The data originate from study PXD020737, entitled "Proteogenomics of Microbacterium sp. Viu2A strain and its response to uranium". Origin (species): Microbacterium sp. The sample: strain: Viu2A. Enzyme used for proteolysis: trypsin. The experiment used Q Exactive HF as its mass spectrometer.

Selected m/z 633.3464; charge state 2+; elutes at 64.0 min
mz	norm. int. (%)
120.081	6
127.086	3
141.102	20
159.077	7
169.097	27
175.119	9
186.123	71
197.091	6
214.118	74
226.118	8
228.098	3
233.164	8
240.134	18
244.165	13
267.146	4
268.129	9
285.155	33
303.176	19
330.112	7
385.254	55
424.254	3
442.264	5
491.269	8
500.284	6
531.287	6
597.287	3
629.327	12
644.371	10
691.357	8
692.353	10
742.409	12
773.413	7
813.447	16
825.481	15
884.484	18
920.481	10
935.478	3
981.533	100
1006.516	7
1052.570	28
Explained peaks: y1 +R (175.119); y3 +PI (385.254); y4 +D (500.284); y5 +E (629.327); y6 +L (742.409); y7 +A (813.447); y8 +A (884.484); y9 +P (981.533); y9^2 (491.269); y10 +A (1052.570); b2 +NV (214.118); b3 +A (285.155); b2-NH3 (197.091); b3-H2O (267.146); b3-NH3 (268.129); a2 (186.123); AP-CO internal (141.102); AP internal (169.097); APA internal (240.134); PAALED internal (597.287)
Candidates, best first:
  NVAPAALEDPIR 99%
Chemical formula: C55H92N16O18
Calculated monoisotopic mass: 1264.6776 Da
Bonds covered: 9 of 11
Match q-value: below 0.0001
Residues whose order the peaks leave open: N1-V2, P10-I11
Probable co-eluting peptide: TGSTFEIIDQR/2 at m/z 633.82, with b2 (159.077); y2 (303.176); y4 (531.287); y5 (644.371); y6 (773.413); y7 (920.481)